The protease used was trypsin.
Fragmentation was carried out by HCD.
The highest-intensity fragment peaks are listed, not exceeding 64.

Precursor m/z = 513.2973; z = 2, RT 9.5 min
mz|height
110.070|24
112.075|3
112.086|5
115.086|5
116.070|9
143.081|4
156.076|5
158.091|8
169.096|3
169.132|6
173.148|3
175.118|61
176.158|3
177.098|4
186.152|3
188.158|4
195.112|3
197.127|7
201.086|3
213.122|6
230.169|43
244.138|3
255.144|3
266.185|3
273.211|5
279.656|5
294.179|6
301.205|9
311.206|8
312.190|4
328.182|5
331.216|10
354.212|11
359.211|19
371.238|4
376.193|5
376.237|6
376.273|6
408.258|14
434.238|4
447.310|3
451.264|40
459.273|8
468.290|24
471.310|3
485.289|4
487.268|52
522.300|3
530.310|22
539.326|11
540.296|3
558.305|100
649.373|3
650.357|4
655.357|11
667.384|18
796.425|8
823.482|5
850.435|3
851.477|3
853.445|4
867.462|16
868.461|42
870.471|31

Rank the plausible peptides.
[+229.1629]-Q[+0.9840]QAPPVR, probability 99%

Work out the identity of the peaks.
y1 = 175.118, y3 = 371.238, y4 = 468.290, y5 = 539.326, y6 = 667.384, b1 = 359.211, b2 = 487.268, b3 = 558.305, b4 = 655.357, b6 = 851.477, y1-NH3 = 158.091, y3-NH3 = 354.212, y4-NH3 = 451.264, y5-NH3 = 522.300, y6-NH3 = 650.357, b3-H2O = 540.296, a1 = 331.216, a2 = 459.273, a3 = 530.310, a6 = 823.482, int AP = 169.096, int PV-CO = 169.132, int PP = 195.112, int PV = 197.127, int PPV = 294.179, imm R-NH3 = 112.086, whole tag = 230.169

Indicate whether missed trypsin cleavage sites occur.
No, none.

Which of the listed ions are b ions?
b1, b2, b3, b4 and b6.